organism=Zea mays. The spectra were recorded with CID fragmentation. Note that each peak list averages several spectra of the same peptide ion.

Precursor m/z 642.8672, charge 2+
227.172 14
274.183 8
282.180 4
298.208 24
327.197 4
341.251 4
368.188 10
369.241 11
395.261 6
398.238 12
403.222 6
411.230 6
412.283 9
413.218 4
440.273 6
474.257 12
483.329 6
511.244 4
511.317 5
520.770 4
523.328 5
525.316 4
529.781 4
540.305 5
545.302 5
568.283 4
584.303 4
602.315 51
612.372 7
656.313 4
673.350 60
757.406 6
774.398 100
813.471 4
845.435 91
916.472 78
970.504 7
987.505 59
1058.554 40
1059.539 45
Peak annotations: b2 227.172, y2 274.183, b3 298.208, int(LAAA) 327.197, a4 341.251, b4 369.241, y3 403.222, a5 412.283, b5 440.273, y4 474.257, b6 511.317, y12-H2O++ 520.770, y12++ 529.781, y5 545.302, y6-H2O 584.303, y6 602.315, b7 612.372, y7-NH3 656.313, y7 673.350, y8 774.398, y9 845.435, y10 916.472, y11 987.505, y12 1058.554
ID: LLAAAATAGAAEVR
Probability: 0.99
Lower-ranked matches: n/a
Molecular formula: C55H97N17O18 | Bond coverage: 11 of 13